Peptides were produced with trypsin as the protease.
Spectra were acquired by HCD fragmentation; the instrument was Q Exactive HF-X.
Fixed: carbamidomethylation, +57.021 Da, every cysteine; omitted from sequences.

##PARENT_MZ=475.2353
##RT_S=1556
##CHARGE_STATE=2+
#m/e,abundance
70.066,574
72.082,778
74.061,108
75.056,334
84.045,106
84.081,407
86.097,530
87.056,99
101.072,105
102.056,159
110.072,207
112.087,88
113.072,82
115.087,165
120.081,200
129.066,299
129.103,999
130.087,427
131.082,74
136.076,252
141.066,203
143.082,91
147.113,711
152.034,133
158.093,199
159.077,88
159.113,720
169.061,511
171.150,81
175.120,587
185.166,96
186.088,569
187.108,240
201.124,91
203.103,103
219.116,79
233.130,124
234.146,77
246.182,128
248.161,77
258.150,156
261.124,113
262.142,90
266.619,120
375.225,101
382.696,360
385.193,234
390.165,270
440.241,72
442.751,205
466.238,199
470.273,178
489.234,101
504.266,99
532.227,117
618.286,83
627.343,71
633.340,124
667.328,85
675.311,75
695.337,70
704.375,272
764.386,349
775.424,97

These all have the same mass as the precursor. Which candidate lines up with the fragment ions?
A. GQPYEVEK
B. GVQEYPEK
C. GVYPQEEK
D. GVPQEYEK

It is A, GQPYEVEK. Tally of matched b and y ions: 7 for A, 1 for B, 1 for C and 1 for D.

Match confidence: secure, 99%
Fragment assignments: {"147.11": "y1", "375.23": "y3", "504.27": "y4", "667.33": "y5", "764.39": "y6", "382.70": "y6^2+", "186.09": "b2", "129.10": "y1-H2O", "130.09": "y1-NH3", "169.06": "b2-NH3", "158.09": "a2", "390.17": "int(PYE)", "489.23": "int(PYEV)", "70.07": "imm. P", "72.08": "imm. V", "84.05": "imm. E-H2O", "84.08": "imm. K-NH3", "101.07": "imm. Q", "102.06": "imm. E", "136.08": "imm. Y"}